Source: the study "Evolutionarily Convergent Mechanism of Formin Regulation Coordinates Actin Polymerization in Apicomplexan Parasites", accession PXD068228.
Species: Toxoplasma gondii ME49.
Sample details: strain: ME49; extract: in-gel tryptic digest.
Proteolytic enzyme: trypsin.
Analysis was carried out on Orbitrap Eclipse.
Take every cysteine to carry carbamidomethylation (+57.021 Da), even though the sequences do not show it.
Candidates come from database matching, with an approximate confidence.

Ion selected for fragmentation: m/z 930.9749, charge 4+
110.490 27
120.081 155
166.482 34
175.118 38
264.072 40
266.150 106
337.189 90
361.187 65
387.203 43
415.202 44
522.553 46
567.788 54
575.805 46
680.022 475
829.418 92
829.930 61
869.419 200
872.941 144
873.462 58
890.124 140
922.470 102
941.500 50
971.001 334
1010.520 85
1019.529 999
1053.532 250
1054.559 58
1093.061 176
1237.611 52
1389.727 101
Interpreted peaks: 175.12 [y1], 361.19 [y3], 829.42 [y14++], 872.94 [y15++], 922.47 [y16++], 971.00 [y17++], 1019.53 [y18++], 680.02 [y18+++], 1093.06 [y19++], 1237.61 [y22++], 890.12 [y24+++], 1053.53 [b12], 1389.73 [b16], 1010.52 [y18-H2O++], 266.15 [internal APP], 337.19 [internal APPA], 387.20 [internal PAAF], 120.08 [imm(F)]
Potential peptides: {"LAPGPYPASAGAPPAAFFPPVSPLLQPPHENRDEGR": 0.90}
Mods: none | Formula: C171H254N46O48 | Monoisotopic mass: 3719.8849 Da | Matched intensity: 83% | Backbone bonds with an ion: 11 of 35 | Taxon: Toxoplasma gondii | Order taken from the database: L1-A12, P23-D33, E34-G35